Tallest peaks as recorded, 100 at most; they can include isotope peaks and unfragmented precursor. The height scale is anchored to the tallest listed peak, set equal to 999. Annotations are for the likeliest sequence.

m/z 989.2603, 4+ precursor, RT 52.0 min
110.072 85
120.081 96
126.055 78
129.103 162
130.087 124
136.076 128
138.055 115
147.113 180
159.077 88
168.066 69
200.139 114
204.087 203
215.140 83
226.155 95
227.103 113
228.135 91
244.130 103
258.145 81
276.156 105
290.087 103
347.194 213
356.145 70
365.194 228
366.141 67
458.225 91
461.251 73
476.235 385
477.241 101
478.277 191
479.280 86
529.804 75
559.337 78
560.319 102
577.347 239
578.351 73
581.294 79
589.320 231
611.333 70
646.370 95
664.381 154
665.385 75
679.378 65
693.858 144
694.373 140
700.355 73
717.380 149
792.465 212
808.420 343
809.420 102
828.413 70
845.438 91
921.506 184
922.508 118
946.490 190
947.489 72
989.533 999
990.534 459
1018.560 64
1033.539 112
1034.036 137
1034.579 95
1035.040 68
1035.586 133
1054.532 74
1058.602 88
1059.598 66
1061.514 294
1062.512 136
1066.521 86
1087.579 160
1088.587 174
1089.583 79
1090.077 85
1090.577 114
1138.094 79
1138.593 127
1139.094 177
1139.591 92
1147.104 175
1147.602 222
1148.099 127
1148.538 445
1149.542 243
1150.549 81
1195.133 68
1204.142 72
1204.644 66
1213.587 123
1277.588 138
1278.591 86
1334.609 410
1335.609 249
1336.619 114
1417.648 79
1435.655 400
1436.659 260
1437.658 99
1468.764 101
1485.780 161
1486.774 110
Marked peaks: 147.113 is y1 +K; 276.156 is y2 +E; 347.194 is y3 +A; 476.235 is y4 +E; 589.320 is y5 +I; 717.380 is y6 +Q; 845.438 is y7 +Q; 946.490 is y8 +T; 1061.514 is y9 +D; 1148.538 is y10 +S; 1277.588 is y11 +E; 1334.609 is y12 +G; 1435.655 is y13 +T; 228.135 is b2 +QV; 365.194 is b3 +H; 478.277 is b4 +L; 577.347 is b5 +V; 664.381 is b6 +S; 693.858 is b12²⁺; 1485.780 is b13 +V; 1033.539 is b18²⁺; 1147.104 is b20²⁺ +IN; 129.103 is y1-H2O; 130.087 is y1-NH3; 258.145 is y2-H2O; 458.225 is y4-H2O; 700.355 is y6-NH3; 828.413 is y7-NH3; 1417.648 is y13-H2O; 461.251 is b4-NH3; 559.337 is b5-H2O; 560.319 is b5-NH3; 646.370 is b6-H2O; 1058.602 is b10-H2O; 529.804 is b10-H2O²⁺; 611.333 is b11-H2O²⁺; 1468.764 is b13-NH3; 1138.094 is b20-H2O²⁺; 1138.593 is b20-NH3²⁺; 1195.133 is b21-NH3²⁺; 200.139 is a2; 159.077 is int. TG; 215.140 is int. LT; 226.155 is int. PK; 227.103 is int. PE; 356.145 is int. PEE; 581.294 is int. PKPEE; 694.373 is int. PKPEEI; 110.072 is imm(H); 136.076 is imm(Y); 477.241 is y4+i; 479.280 is b4+i; 578.351 is b5+i; 665.385 is b6+i; 947.489 is y8+i; 1034.036 is b18²⁺+i; 1059.598 is b10-H2O+i; 1062.512 is y9+i; 1139.094 is b20-NH3²⁺+i; 1139.591 is b20-NH3²⁺+2i; 1147.602 is b20²⁺+i; 1148.099 is b20²⁺+2i; 1149.542 is y10+i; 1150.549 is y10+2i; 1278.591 is y11+i; 1335.609 is y12+i; 1336.619 is y12+2i; 1436.659 is y13+i; 1437.658 is y13+2i; 1486.774 is b13+i
Possible identities:
* QVHLVSPLTTYM[+15.9949]VPKPEEINLLTGESDTQQIEAEK (confident, 99%)
Modified residues: oxidation on M12; Elemental formula: C173H281N43O60S; Calculated mass: 3952.9980 Da; Share of listed intensity explained: 68%; Bond coverage: 22 of 34; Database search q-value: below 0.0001; Measured neutral mass: 3953.012 Da; Order taken from the database: Q1-V2, P7-M12, P14-E18, I19-N20

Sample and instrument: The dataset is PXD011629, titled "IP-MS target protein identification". Conditions of this sample: material: SDS-PAGE gel band of immunoprecipitate; treatment: immunoprecipitation with monoclonal antibody; extract: antibody pull-down, in-gel digest. Digestion protease: trypsin. Fragmentation technique: HCD.